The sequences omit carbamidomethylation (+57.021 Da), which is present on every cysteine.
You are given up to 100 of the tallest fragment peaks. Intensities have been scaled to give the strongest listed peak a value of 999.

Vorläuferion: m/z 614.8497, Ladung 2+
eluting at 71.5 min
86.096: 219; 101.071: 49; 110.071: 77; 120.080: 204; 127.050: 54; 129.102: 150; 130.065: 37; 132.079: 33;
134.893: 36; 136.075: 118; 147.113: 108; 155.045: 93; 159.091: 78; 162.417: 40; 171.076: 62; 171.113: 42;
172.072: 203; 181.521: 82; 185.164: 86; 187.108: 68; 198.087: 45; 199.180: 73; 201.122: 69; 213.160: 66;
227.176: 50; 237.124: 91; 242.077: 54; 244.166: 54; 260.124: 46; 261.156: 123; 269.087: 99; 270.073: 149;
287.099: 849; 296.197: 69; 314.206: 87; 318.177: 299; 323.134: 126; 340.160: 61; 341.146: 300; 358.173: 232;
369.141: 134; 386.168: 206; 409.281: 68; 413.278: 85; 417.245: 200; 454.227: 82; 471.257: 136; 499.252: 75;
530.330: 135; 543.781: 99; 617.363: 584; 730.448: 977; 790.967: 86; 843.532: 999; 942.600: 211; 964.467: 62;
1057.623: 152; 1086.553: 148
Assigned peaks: 86.096 imm(L/I), 129.102 y1-H2O+, 147.113 y1+, 155.045 b2-NH3+, 172.072 b2+, 185.164 int. VI-CO, 199.180 int. II-CO, 201.122 int. IS, 213.160 int. VI, 227.176 int. II, 261.156 y2+, 269.087 b3-H2O+, 270.073 b3-NH3+, 287.099 b3+, 296.197 int. IIS-H2O, 314.206 int. IIS, 318.177 y3+, 358.173 a4+, 369.141 b4-NH3+, 386.168 b4+, 413.278 int. VIIS, 417.245 y4+, 471.257 a5+, 499.252 b5+, 530.330 y5+, 617.363 y6+, 730.448 y7+, 843.532 y8+, 942.600 y9+, 1057.623 y10+
Putative IDs: {"GNDVIISLVGNK": 0.99}
Formula: C53H93N15O18; Theoretical neutral mass: 1227.6823 Da; Bonds covered: 10 of 11; From protein: Rab6 (TGME49_310460, A0A125YYB7); Residues: 114-125; Species: Toxoplasma gondii; Residues whose order the peaks leave open: G1-N2

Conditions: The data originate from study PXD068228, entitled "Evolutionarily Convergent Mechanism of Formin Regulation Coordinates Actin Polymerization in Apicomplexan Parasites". Origin (species): Toxoplasma gondii ME49. Sample conditions: strain: ME49; extract: in-gel tryptic digest. Enzyme: trypsin. MS instrument: Orbitrap Eclipse.